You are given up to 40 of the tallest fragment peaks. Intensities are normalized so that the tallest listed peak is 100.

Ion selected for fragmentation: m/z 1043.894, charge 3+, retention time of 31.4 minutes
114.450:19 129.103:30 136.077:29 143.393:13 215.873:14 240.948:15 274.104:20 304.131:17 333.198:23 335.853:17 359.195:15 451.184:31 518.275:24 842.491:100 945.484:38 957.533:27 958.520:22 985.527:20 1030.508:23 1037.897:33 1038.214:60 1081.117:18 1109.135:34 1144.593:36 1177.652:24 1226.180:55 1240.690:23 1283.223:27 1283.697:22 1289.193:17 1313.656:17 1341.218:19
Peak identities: 129.10 (y1-H2O), 136.08 (immonium Y), 304.13 (b3-H2O), 333.20 (y2), 451.18 (b4), 518.28 (y4), 842.49 (y7), 945.48 (b17 2+), 957.53 (y8), 1030.51 (b19 2+), 1037.90 (precursor-H2O 3+), 1038.21 (precursor-NH3 3+), 1109.14 (y20 2+), 1144.59 (b21 2+), 1177.65 (y21 2+), 1226.18 (y22 2+), 1240.69 (y11), 1283.70 (y23 2+)
Match: ASYEIN(+0.98)PHGPNQPIKLEGLIDPVKGQWK (confidence 0.80)
Measured neutral mass: 3128.660 Da

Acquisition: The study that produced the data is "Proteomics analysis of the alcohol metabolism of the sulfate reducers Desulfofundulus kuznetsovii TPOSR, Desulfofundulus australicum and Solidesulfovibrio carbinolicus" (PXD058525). Conditions of this sample: material: cells; genotype: wild type; treatment: electron donor: methanol; dose: 20 mM; medium: sulfate basal medium with cobalt and vitamin B12; time: mid-exponential phase. Protease for the digest: trypsin. These are HCD spectra acquired on Orbitrap Exploris 480.